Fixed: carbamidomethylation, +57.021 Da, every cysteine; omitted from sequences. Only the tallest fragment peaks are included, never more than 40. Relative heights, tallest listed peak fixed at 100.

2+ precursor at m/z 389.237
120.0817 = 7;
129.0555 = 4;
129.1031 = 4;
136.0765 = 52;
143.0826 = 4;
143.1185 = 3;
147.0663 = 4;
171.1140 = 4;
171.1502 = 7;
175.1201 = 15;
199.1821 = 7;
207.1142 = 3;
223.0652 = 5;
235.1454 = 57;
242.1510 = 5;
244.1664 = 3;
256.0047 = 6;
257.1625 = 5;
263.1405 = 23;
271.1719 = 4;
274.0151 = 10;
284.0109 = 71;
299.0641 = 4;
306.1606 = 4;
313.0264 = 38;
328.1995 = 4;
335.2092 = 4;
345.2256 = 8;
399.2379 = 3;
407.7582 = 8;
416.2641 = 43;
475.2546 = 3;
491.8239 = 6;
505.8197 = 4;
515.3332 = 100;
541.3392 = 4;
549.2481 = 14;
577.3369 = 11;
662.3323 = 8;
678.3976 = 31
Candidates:
1. VYVAAVR (high)
Modifications: none
Elemental formula: C36H60N10O9
Calculated monoisotopic mass: 776.4545 Da
Bond coverage: 5 of 6
Residues whose order the peaks leave open: A5-V6
Labelled peaks:
175.12	y1+
345.23	y3+
416.26	y4+
515.33	y5+
678.40	y6+
263.14	b2+
257.16	y2-NH3+
328.20	y3-NH3+
399.24	y4-NH3+
235.15	a2+
143.08	int. AA
143.12	int. VA-CO
171.11	int. VA
242.15	int. VAA
136.08	imm Y

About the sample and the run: The material is from Homo sapiens. Fragmentation was done with HCD.